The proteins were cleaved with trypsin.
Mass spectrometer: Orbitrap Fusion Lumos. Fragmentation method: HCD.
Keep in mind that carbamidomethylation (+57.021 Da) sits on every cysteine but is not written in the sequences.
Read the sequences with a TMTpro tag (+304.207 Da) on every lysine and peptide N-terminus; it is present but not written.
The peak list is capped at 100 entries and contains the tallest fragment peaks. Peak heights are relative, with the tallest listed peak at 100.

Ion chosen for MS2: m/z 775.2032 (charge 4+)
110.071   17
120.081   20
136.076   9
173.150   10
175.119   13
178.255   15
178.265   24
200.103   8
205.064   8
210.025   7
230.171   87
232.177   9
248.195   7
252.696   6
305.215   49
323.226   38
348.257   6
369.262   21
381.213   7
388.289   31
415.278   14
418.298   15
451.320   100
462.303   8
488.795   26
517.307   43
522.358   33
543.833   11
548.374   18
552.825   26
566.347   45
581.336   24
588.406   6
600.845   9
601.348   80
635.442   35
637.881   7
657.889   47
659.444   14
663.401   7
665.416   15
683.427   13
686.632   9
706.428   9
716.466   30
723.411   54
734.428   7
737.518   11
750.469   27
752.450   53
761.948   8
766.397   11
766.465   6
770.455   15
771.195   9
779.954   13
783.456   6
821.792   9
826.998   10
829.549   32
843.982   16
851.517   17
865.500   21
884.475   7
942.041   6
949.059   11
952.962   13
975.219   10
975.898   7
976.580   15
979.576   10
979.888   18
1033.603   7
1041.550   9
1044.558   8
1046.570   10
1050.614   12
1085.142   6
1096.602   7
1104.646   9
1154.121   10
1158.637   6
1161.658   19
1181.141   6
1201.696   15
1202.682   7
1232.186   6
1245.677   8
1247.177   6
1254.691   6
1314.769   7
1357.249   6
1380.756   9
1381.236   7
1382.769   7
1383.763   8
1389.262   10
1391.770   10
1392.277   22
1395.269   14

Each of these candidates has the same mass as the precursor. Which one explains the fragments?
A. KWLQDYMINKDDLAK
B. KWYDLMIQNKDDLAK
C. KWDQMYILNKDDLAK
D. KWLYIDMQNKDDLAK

It's B: KWYDLMIQNKDDLAK. The b and y ions that match come to 14 for A, 24 for B, 14 for C and 16 for D.

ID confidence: 0.99
Peak assignments:
  136.08 Imm-Y
  305.22 cleaved tag
  369.26 b1(2+)
  451.32 y1
  462.30 b2(2+)
  522.36 y2
  543.83 b3(2+)
  601.35 b4(2+)
  635.44 y3
  657.89 b5(2+)
  706.43 y7(2+)
  723.41 b6(2+)
  737.52 b1
  750.47 y4
  761.95 y8-17(2+)
  770.46 y8(2+)
  779.95 b7(2+)
  783.46 b11(3+)
  821.79 b12(3+)
  827.00 y9(2+)
  843.98 b8(2+)
  865.50 y5
  949.06 y11(2+)
  1181.14 y14(2+)
  1201.70 b4
  1232.19 b12(2+)
  1314.77 b5